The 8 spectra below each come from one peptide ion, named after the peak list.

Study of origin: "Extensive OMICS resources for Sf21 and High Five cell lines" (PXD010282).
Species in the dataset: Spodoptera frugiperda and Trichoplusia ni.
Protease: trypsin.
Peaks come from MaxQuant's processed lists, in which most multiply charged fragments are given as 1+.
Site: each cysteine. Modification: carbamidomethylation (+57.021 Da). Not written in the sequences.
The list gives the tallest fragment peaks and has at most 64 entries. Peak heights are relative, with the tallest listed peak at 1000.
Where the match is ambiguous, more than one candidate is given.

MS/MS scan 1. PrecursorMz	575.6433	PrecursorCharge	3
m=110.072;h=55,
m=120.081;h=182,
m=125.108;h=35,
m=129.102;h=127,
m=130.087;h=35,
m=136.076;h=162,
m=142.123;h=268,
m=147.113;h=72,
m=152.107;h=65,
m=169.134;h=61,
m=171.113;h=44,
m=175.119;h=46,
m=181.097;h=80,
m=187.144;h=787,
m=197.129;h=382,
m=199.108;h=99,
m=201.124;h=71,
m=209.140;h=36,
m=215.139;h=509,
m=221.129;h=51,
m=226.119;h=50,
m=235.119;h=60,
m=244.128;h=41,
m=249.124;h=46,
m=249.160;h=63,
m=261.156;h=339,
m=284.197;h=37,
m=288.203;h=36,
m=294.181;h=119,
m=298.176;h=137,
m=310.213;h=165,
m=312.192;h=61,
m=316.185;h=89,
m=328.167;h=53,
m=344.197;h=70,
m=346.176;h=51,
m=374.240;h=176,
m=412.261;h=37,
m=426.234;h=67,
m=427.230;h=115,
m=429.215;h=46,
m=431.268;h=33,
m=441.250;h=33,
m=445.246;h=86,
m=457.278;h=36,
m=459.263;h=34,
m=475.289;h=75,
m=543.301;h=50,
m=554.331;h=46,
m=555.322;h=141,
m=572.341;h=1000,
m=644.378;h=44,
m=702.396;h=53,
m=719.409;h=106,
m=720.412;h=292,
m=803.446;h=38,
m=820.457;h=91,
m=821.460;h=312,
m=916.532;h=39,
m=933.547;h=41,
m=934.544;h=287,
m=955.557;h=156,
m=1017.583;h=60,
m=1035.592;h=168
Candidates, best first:
* YLCPHVPTLEQVLR (prob. 90%)
Precursor neutral mass: 1723.908 Da | Order not fixed by the main ion series: Y1-V6, P7-L9, E10-V12
Matched peaks: 175.119 y1 | 288.203 y2 | 644.378 y5 | 955.557 y8 | 249.160 a2 | 110.072 immonium H | 136.076 immonium Y

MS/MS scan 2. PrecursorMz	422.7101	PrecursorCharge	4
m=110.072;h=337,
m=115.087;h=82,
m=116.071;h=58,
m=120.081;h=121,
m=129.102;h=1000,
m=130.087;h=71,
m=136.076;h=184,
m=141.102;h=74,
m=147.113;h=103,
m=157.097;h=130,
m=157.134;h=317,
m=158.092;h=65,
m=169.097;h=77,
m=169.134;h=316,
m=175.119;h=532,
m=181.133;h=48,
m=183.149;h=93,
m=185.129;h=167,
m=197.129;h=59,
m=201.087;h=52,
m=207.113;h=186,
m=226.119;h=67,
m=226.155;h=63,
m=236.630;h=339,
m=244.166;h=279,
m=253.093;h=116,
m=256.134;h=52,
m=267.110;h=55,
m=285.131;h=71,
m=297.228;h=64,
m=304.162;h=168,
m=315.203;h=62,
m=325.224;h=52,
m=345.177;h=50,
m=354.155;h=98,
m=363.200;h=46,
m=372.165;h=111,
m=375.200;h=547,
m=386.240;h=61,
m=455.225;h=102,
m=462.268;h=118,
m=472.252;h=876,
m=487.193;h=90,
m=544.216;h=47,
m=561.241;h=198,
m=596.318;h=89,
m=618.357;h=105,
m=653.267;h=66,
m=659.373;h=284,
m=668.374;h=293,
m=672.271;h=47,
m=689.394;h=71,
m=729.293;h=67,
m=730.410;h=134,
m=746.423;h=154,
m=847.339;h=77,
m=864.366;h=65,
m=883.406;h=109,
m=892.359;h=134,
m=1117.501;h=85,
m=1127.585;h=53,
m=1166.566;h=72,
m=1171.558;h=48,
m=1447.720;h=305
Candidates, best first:
* SFHDGQGYKPVPAER (prob. 99%)
Precursor neutral mass: 1686.811 Da | Order not fixed by the main ion series: S1-H3
Matched peaks: 175.119 y1 | 304.162 y2 | 375.200 y3 | 472.252 y4 | 236.630 y4²⁺ | 668.374 y6 | 372.165 b3 | 487.193 b4 | 544.216 b5 | 672.271 b6 | 729.293 b7 | 892.359 b8 | 1117.501 b10 | 158.092 y1-NH3 | 455.225 y4-NH3 | 1127.585 y10-NH3 | 354.155 b3-H2O | 207.113 a2 | 864.366 a8 | 141.102 int PA-CO | 169.097 int PA | 169.134 int PV-CO | 197.129 int PV | 201.087 int AE | 226.155 int KP | 253.093 int HD | 325.224 int KPV | 110.072 immonium H | 120.081 immonium F | 136.076 immonium Y

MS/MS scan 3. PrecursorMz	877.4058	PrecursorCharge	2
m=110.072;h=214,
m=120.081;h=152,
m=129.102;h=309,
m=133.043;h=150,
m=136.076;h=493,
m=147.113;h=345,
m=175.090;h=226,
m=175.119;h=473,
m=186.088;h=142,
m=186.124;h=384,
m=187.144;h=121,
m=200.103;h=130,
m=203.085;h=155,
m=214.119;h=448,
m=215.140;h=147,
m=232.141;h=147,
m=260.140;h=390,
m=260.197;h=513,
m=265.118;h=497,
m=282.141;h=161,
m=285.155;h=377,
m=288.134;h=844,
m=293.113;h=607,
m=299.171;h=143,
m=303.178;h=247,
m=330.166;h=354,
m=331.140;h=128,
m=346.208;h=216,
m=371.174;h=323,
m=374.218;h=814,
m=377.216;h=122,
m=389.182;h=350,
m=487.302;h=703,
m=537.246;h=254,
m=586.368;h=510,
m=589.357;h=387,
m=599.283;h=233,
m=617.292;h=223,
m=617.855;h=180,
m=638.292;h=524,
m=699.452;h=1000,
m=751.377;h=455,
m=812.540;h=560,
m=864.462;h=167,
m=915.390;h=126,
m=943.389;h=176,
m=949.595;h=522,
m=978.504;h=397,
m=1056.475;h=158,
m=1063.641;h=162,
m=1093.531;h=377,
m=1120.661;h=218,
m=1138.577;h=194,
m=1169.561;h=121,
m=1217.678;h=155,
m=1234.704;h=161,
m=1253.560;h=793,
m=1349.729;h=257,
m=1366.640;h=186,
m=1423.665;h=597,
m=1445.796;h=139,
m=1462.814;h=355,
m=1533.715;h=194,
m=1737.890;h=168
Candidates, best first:
* MAQGLCDNLLTCTTR (prob. 99%)
Precursor neutral mass: 1752.797 Da | Order not fixed by the main ion series: M1-A2
Matched peaks: 175.119 y1 | 377.216 y3 | 537.246 y4 | 638.292 y5 | 751.377 y6 | 864.462 y7 | 978.504 y8 | 1093.531 y9 | 1253.560 y10 | 1366.640 y11 | 1423.665 y12 | 203.085 b2 | 331.140 b3 | 1533.715 y13-H2O | 175.090 a2 | 299.171 int QGL | 133.043 immonium C(cam)

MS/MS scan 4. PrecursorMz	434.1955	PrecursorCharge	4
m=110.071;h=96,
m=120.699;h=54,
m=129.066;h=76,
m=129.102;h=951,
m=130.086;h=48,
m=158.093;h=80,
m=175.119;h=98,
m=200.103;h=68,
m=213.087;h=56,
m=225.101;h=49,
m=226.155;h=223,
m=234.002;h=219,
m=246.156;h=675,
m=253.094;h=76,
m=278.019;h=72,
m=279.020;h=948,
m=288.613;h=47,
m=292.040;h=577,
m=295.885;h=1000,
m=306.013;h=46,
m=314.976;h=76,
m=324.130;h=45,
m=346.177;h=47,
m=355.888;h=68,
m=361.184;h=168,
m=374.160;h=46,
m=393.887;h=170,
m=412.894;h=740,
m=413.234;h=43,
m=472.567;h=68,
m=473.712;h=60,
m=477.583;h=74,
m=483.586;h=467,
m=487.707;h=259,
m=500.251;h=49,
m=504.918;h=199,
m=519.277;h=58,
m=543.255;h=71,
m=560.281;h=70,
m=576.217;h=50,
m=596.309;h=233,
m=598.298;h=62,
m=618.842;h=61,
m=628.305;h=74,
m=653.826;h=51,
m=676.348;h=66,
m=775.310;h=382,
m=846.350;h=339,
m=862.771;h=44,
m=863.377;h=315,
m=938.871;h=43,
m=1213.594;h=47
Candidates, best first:
* DHDAHAQAQAEQADAR (prob. 99%)
Precursor neutral mass: 1732.753 Da | Order not fixed by the main ion series: D1-H2, D3-H5, A10-E11, Q12-A13
Matched peaks: 175.119 y1 | 246.156 y2 | 361.184 y3 | 560.281 y5 | 253.094 b2 | 576.217 b5 | 288.613 b5²⁺ | 324.130 b6²⁺ | 775.310 b7 | 846.350 b8 | 487.707 b9²⁺ | 158.093 y1-NH3 | 543.255 y5-NH3 | 225.101 a2 | 110.071 immonium H

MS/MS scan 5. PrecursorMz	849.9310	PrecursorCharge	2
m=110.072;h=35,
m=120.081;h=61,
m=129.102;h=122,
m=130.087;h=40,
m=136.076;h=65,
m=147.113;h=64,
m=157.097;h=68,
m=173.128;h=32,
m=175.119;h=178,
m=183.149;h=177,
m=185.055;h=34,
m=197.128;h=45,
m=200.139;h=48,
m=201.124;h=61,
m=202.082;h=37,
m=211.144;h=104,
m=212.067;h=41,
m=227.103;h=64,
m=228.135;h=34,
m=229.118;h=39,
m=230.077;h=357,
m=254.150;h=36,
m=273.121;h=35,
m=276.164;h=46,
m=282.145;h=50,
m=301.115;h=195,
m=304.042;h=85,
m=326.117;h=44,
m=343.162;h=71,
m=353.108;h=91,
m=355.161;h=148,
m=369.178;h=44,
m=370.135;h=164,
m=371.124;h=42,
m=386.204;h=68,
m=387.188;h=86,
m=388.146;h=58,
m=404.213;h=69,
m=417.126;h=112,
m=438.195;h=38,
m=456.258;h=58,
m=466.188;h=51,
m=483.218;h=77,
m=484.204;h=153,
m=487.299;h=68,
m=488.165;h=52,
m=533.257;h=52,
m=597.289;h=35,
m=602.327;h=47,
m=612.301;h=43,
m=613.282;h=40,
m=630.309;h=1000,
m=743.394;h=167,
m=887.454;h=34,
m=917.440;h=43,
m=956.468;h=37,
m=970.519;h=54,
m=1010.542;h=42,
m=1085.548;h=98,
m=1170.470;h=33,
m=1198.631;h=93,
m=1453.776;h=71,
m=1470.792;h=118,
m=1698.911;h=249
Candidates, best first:
* DNASLLDNLLPEQEK (prob. 99%)
Precursor neutral mass: 1697.847 Da | Order not fixed by the main ion series: D1-N2, N8-L9, Q13-E14
Matched peaks: 147.113 y1 | 404.213 y3 | 533.257 y4 | 630.309 y5 | 743.394 y6 | 970.519 y8 | 1085.548 y9 | 1198.631 y10 | 230.077 b2 | 301.115 b3 | 388.146 b4 | 956.468 b9 | 129.102 y1-H2O | 130.087 y1-NH3 | 386.204 y3-H2O | 387.188 y3-NH3 | 612.301 y5-H2O | 613.282 y5-NH3 | 212.067 b2-H2O | 370.135 b4-H2O | 371.124 b4-NH3 | 483.218 b5-H2O | 484.204 b5-NH3 | 597.289 b6-NH3 | 202.082 a2 | 273.121 a3 | 173.128 int SL-CO | 183.149 int LP-CO | 200.139 int NL-CO | 201.124 int SL | 211.144 int LP | 227.103 int PE | 228.135 int NL | 229.118 int LD | 343.162 int LDN | 355.161 int PEQ

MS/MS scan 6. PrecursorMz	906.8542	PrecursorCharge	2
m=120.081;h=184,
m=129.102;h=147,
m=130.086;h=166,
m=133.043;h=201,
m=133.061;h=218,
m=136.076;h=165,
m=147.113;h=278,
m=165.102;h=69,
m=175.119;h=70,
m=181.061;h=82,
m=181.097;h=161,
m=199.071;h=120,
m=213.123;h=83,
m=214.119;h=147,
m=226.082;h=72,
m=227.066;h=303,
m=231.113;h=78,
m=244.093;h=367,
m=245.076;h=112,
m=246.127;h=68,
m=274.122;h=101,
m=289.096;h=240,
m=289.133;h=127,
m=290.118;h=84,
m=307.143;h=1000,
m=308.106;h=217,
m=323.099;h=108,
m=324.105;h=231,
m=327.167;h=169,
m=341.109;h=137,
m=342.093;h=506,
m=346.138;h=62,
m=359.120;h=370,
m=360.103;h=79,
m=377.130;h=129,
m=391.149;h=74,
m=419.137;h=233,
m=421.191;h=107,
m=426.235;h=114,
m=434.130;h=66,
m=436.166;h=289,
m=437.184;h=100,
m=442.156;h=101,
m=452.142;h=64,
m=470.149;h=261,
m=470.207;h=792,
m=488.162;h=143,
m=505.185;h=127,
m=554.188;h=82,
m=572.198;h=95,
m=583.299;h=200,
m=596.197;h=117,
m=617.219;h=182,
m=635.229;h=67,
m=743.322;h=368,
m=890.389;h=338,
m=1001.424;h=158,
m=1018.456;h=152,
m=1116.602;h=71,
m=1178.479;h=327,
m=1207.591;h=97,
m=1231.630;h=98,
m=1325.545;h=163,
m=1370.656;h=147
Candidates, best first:
* EDDQFCQFCIYCK (prob. 99%)
Precursor neutral mass: 1811.694 Da | Order not fixed by the main ion series: E1-D2, C9-I10
Matched peaks: 147.113 y1 | 307.143 y2 | 470.207 y3 | 743.322 y5 | 890.389 y6 | 1018.456 y7 | 1178.479 y8 | 1325.545 y9 | 245.076 b2 | 360.103 b3 | 488.162 b4 | 635.229 b5 | 129.102 y1-H2O | 130.086 y1-NH3 | 289.133 y2-H2O | 290.118 y2-NH3 | 437.184 y6-NH3²⁺ | 1001.424 y7-NH3 | 227.066 b2-H2O | 342.093 b3-H2O | 470.149 b4-H2O | 617.219 b5-H2O | 244.093 int DQ | 246.127 int CI-CO | 274.122 int CI | 289.096 int CQ | 308.106 int FC | 359.120 int DDQ | 421.191 int FCI | 436.166 int QFC | 596.197 int CQFC | 120.081 immonium F | 133.043 immonium C(cam) | 136.076 immonium Y

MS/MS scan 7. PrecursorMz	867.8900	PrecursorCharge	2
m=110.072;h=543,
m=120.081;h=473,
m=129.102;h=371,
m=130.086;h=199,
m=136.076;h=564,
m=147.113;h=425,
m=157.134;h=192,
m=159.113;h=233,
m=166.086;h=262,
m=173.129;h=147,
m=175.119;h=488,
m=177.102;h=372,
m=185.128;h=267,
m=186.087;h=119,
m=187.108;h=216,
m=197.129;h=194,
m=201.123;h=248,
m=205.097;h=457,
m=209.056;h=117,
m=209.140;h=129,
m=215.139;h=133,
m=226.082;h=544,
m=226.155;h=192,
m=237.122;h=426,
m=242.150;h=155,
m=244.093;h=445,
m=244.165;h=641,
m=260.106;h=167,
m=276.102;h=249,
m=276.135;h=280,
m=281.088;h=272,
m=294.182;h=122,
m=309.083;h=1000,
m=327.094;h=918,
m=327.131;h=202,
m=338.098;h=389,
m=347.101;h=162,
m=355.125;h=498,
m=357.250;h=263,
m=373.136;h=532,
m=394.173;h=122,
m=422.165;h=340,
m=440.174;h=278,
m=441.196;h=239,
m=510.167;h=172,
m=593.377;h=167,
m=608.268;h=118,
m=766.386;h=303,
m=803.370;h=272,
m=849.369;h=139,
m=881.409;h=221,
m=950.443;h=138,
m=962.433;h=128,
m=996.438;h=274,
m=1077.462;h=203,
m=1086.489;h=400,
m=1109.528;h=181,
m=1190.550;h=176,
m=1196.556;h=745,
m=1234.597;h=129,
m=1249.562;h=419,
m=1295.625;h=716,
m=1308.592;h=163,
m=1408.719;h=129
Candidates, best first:
* ENEIYGYCGEYLPK (prob. 99%)
Precursor neutral mass: 1733.765 Da | Order not fixed by the main ion series: G6-Y11
Matched peaks: 147.113 y1 | 244.165 y2 | 357.250 y3 | 1086.489 y9 | 1249.562 y10 | 803.370 y13²⁺ | 244.093 b2 | 373.136 b3 | 129.102 y1-H2O | 130.086 y1-NH3 | 226.155 y2-H2O | 226.082 b2-H2O | 355.125 b3-H2O | 347.101 int CGE | 510.167 int YCGE | 136.076 immonium Y

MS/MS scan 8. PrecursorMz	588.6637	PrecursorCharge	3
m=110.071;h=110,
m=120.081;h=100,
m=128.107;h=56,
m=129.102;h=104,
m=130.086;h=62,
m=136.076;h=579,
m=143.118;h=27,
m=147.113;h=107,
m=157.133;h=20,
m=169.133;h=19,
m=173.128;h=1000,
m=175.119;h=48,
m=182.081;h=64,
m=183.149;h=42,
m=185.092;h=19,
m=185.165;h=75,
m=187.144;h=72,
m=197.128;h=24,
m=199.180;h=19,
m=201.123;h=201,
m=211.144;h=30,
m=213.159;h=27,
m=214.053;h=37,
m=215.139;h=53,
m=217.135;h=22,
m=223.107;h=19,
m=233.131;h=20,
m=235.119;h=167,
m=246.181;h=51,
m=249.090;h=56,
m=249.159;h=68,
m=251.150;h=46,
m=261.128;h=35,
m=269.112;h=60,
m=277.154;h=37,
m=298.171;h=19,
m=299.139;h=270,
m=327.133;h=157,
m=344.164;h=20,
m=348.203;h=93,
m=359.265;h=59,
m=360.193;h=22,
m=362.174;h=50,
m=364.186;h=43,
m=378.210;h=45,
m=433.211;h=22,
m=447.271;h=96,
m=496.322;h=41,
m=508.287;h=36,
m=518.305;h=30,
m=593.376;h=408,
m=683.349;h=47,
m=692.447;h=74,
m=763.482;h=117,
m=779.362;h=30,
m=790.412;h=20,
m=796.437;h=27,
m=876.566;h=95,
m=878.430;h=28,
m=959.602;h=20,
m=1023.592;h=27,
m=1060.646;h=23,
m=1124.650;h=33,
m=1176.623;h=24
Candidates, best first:
* SIYYLTM[+15.9949]LAVPHLVK (prob. 99%)
Precursor neutral mass: 1762.969 Da | Order not fixed by the main ion series: S1-I2, Y4-L5
Matched peaks: 147.113 y1 | 246.181 y2 | 359.265 y3 | 496.322 y4 | 593.376 y5 | 692.447 y6 | 763.482 y7 | 876.566 y8 | 1023.592 y9 | 1124.650 y10 | 201.123 b2 | 364.186 b3 | 129.102 y1-H2O | 130.086 y1-NH3 | 959.602 y9-CH4SO | 1060.646 y10-CH4SO | 173.128 a2 | 169.133 int VP-CO | 185.165 int LV-CO | 187.144 int LT-CO | 197.128 int VP | 213.159 int LV | 215.139 int LT | 233.131 int M[+15.9949]L-CO | 235.119 int PH | 249.090 int TM[+15.9949] | 249.159 int IY-CO | 251.150 int HL | 261.128 int M[+15.9949]L | 277.154 int IY | 299.139 int YY-CO | 327.133 int YY | 344.164 int LTM[+15.9949]-H2O | 348.203 int PHL | 362.174 int LTM[+15.9949] | 433.211 int TM[+15.9949]LA | 447.271 int VPHL | 110.071 immonium H | 136.076 immonium Y